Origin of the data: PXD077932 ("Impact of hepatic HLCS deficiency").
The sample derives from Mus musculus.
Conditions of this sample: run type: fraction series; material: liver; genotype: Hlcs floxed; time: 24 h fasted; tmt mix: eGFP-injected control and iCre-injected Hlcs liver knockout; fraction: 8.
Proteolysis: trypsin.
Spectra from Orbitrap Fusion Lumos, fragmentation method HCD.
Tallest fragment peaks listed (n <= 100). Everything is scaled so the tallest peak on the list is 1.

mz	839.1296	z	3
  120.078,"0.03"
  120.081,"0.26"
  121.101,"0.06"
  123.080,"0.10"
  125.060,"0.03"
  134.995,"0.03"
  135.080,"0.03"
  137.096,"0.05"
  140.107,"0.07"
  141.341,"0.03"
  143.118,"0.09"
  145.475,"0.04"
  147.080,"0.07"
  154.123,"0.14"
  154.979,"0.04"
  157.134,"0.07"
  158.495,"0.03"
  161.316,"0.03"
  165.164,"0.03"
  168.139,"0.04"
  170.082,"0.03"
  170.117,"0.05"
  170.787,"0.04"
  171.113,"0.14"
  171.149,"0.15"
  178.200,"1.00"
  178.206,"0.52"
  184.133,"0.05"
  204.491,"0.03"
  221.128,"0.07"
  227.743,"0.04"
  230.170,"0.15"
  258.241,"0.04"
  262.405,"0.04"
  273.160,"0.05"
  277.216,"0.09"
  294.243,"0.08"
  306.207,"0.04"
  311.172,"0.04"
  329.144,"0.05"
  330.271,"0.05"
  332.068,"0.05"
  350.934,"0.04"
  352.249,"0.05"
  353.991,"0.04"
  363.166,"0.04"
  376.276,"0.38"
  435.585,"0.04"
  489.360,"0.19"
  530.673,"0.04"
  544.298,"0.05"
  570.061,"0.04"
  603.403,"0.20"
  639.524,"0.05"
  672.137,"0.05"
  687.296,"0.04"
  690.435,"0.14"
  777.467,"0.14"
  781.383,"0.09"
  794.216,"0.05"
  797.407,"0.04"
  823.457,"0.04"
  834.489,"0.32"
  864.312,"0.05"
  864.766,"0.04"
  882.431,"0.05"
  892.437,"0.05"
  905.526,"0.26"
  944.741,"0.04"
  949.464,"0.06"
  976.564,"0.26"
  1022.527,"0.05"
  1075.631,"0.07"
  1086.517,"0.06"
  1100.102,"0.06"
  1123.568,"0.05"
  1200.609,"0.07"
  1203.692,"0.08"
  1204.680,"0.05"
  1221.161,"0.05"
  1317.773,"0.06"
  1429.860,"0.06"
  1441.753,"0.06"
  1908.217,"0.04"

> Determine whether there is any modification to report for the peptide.
Yes, it bears a TMT 6/10/11-plex tag on K23.

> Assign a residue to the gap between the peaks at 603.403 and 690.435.
Spacing 87.032 -> serine (S), residue mass 87.032.

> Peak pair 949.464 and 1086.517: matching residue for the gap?
Taking the difference yields 137.053, in agreement with histidine (H), residue mass 137.059.

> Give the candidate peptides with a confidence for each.
  VAFTGSTEVGHLIQVAAGSSNLK[+229.1629] | 99%

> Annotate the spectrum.
376.28 is y1+, 834.49 is y6+, 976.56 is y8+, 905.53 is y7+, 120.08 is imm(F), 603.40 is y3+, 489.36 is y2+, 230.17 is intact tag, 690.44 is y4+, 171.11 is b2+, 777.47 is y5+, 143.12 is a2+, 1203.69 is y10+, 1075.63 is y9+, 1086.52 is b11+, 949.46 is b10+, 1429.86 is y12+, 892.44 is b9+

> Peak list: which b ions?
b2, b9, b10 and b11.

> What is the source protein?
Aldehyde dehydrogenase, mitochondrial (Aldh2, P47738), residues 260 to 282.

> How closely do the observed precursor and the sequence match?
m/z (calc) = 839.1288; error = +1.0 ppm.